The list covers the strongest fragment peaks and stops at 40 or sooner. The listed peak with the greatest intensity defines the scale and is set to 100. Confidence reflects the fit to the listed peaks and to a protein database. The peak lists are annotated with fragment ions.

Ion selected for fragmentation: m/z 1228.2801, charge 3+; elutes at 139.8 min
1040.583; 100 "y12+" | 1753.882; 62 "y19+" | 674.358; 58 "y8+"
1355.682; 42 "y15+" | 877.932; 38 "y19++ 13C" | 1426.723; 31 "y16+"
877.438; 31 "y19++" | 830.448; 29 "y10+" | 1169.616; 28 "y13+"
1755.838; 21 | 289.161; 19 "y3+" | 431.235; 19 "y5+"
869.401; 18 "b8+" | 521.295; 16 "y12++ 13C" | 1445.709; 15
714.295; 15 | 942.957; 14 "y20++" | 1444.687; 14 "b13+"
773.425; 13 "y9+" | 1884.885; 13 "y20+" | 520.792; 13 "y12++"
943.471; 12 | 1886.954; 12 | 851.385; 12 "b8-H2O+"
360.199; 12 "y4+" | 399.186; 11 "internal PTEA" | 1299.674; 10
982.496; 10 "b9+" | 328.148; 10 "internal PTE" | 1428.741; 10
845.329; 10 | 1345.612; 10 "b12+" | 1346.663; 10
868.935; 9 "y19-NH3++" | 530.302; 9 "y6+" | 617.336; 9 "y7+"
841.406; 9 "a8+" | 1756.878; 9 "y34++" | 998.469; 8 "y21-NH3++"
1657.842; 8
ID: GLDYYTGVIYEAVLLQMPTEAGEEPLGVGSVAAGGR, near certain
PTMs: none; Formula: C164H256N40O54S; Monoisotopic mass: 3681.8236 Da; Explained intensity: 85%; Cleavages seen: 19 of 35; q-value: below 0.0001; Observed mass: 3681.818 Da

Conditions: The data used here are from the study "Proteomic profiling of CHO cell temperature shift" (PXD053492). Material from Cricetulus griseus was analysed. Experimental condition: strain: CHO-K1 (monoclonal antibody producing); material: cells; medium: SFM-II; treatment: temperature shift to 31 °C. Digest: trypsin. Peptides were fragmented with HCD and the spectra were recorded on Orbitrap Eclipse.